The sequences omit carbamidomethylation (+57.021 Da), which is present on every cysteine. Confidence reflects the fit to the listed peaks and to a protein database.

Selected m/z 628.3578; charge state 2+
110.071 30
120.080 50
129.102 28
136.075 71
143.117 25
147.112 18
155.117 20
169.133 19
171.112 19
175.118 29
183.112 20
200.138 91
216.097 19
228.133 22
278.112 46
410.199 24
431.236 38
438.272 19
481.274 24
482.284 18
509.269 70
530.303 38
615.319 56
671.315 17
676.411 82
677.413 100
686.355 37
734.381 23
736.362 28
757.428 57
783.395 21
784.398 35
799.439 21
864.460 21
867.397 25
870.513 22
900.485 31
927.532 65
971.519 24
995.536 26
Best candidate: AGSLGINLVAANR (confidence 99%)
Formula: C53H94N18O17 | Precursor error: -2.7 ppm | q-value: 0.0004 | Source protein: Transcriptional regulator ATRX (ATRX, P46100) | Location: 2119-2131 | Taxon: Homo sapiens | Precursor neutral mass: 1254.701 Da | Order not fixed by the main ion series: A1-S3, N7-L8, A10-N12
Annotated peaks: 927.532 y9; 757.428 y7; 431.236 y4; 530.303 y5; 175.118 y1; 481.274 b6-H2O; 870.513 y8; 216.097 b3

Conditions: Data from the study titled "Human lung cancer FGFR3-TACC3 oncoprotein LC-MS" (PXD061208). The origin of the sample is Homo sapiens. RIPA lysis, anti-FLAG M2 bead immunoprecipitation, FASP trypsin digestion; nanoLC (C18, 60 min gradient) on Orbitrap Exploris 480 with FAIMS (-40/-60 V), DDA HCD, label-free. Experimental condition: strain: A549; material: cell lysate immunoprecipitate; extract: anti-FLAG immunoprecipitation. The protein sample was treated with trypsin for digestion. Spectra were acquired by HCD fragmentation; the instrument was Orbitrap Exploris 480.